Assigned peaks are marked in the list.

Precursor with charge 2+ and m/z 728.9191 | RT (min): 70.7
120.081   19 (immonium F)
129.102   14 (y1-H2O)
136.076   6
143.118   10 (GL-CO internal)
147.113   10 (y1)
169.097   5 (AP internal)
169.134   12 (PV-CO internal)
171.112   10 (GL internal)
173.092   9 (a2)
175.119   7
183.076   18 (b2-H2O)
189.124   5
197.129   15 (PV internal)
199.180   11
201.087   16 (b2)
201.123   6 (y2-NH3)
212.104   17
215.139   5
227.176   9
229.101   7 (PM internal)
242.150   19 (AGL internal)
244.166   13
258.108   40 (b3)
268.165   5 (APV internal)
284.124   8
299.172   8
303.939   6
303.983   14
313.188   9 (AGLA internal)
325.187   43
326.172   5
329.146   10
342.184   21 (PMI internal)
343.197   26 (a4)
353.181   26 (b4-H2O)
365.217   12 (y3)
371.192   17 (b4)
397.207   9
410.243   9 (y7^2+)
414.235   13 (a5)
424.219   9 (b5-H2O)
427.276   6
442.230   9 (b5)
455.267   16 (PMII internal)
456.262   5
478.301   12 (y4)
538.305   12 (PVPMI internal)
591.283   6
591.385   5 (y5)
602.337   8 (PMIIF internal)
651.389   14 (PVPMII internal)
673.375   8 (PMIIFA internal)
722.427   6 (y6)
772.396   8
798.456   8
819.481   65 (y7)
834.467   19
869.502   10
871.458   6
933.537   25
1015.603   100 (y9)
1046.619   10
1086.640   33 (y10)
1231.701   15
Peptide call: EAGLAPVPMIIFAK
Estimated confidence: 0.99
Alternative assignments: none in contention
PTMs: none | Calculated mass: 1455.8160 Da | Cleavages seen: 10 of 13 | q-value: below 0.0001 | Source protein: Uroporphyrinogen decarboxylase (UROD, P06132) | Location: 250-263 | Taxon: Homo sapiens | Precursor neutral mass: 1455.824 Da
Probably co-isolated: LIGQIVSSITASLR (2+), giving y1 175.119, b2 227.176, y8 834.467, y9 933.537, y10 1046.619, y12 1231.701

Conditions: Sample origin: Homo sapiens. Protease used: trypsin. Instrument: Q Exactive HF, HCD.